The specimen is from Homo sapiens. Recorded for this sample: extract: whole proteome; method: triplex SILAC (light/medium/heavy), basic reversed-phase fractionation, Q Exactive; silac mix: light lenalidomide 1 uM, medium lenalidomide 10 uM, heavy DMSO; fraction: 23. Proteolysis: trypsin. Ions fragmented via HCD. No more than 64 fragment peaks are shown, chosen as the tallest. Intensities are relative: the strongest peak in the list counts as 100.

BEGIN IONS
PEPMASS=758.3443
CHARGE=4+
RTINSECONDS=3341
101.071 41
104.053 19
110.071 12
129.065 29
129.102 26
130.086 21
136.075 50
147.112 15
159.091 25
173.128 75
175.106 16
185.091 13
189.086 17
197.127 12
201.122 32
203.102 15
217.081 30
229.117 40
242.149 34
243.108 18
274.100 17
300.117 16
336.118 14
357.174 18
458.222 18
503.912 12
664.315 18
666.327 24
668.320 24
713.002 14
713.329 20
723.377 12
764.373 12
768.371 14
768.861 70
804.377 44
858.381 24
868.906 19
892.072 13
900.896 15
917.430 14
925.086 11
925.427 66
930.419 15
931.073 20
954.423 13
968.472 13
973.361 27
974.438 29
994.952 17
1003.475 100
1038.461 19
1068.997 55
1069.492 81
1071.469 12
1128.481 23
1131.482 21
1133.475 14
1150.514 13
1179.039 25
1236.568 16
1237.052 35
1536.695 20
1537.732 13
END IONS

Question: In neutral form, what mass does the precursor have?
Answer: Computed: 3029.348 Da. Method: (m/z − 1.00728) × 4.

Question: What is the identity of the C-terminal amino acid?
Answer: K (lysine).

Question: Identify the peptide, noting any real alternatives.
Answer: GALDTTDGYMGVNQAPEKLDKQC[+57.0215]EMMK, probability 99%

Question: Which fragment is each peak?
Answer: 101.071 -> a2, 104.053 -> imm(M), 129.065 -> b2, 129.102 -> y1-H2O, 130.086 -> y1-NH3, 136.075 -> imm(Y), 147.112 -> y1, 175.106 -> TT-CO internal, 185.091 -> TT-H2O internal, 189.086 -> DT-CO internal, 201.122 -> LD-CO internal, 203.102 -> TT internal, 217.081 -> DT internal, 229.117 -> LD internal, 242.149 -> b3, 243.108 -> NQ internal, 274.100 -> TDG internal, 336.118 -> DGY internal, 357.174 -> b4, 458.222 -> b5, 713.002 -> y18+++, 768.861 -> y12++, 804.377 -> y13++, 858.381 -> y22+++, 892.072 -> y23+++, 925.427 -> y15++, 930.419 -> y24+++, 954.423 -> y7, 994.952 -> y17-NH3++, 1003.475 -> y17++, 1068.997 -> y18++, 1069.492 -> y18++ M+1, 1150.514 -> y19++, 1179.039 -> y20++, 1236.568 -> y21++, 1536.695 -> y12